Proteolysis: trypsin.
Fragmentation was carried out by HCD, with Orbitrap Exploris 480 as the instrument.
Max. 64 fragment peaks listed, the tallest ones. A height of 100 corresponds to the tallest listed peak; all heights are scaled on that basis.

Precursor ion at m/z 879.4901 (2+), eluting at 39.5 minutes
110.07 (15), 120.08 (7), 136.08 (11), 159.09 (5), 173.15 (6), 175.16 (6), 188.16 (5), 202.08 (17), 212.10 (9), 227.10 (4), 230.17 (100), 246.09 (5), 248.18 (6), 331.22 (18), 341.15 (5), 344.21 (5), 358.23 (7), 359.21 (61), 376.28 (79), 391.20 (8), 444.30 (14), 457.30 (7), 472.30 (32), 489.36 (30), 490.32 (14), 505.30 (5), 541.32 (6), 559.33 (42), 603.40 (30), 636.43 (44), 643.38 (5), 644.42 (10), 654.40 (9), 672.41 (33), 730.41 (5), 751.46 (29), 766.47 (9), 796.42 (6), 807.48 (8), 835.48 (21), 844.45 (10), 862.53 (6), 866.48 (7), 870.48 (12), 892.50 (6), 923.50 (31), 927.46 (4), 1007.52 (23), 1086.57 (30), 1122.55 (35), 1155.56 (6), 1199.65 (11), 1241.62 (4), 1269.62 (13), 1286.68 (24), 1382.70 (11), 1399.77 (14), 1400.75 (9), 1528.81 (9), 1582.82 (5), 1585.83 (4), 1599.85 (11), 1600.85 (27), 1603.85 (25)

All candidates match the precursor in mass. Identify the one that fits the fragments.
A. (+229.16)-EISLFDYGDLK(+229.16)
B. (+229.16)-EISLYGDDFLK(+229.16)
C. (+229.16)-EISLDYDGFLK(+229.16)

B. b and y ions matched in the spectrum: 12 for A, 20 for B and 14 for C.

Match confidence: secure
Assignments: {"imm(F)": 120.08, "imm(Y)": 136.08, "tag ion": 230.17, "a(1)": 331.22, "b(1)": 359.21, "y(1)": 376.28, "a(2)": 444.30, "b(2)": 472.30, "y(2)": 489.36, "b(3)-H2O": 541.32, "b(3)": 559.33, "y(3)": 636.43, "b(4)-H2O": 654.40, "b(4)": 672.41, "y(4)": 751.46, "a(5)": 807.48, "b(5)": 835.48, "y(5)": 866.48, "precursor-H2O++": 870.48, "b(6)": 892.50, "y(6)": 923.50, "b(7)": 1007.52, "y(7)": 1086.57, "b(8)": 1122.55, "y(8)": 1199.65, "a(9)": 1241.62, "b(9)": 1269.62, "y(9)": 1286.68, "b(10)": 1382.70, "y(10)": 1399.77}